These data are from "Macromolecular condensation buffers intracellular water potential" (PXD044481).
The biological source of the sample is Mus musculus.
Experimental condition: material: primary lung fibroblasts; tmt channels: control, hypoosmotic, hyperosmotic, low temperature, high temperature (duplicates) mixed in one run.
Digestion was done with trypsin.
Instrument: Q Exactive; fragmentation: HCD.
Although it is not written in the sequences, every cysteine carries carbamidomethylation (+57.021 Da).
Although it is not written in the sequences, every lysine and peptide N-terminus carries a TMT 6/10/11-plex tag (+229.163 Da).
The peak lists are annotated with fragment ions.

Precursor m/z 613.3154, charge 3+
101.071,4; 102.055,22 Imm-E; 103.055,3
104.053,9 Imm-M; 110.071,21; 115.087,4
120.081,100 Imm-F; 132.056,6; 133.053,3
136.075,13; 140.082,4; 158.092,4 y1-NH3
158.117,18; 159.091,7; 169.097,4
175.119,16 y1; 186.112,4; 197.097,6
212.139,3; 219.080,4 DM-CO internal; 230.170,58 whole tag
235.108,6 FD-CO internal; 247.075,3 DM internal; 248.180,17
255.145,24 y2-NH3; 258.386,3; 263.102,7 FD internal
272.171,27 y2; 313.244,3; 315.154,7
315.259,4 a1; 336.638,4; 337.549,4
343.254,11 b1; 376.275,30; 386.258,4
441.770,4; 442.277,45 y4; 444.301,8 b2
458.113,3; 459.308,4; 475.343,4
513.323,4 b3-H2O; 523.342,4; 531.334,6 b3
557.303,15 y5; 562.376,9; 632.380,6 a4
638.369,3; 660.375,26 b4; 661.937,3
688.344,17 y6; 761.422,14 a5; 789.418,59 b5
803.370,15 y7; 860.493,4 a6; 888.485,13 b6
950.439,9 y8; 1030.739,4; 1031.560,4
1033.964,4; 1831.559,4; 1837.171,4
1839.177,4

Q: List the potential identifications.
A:
1. LTSEEVFDMDGIPR (probable, 90%)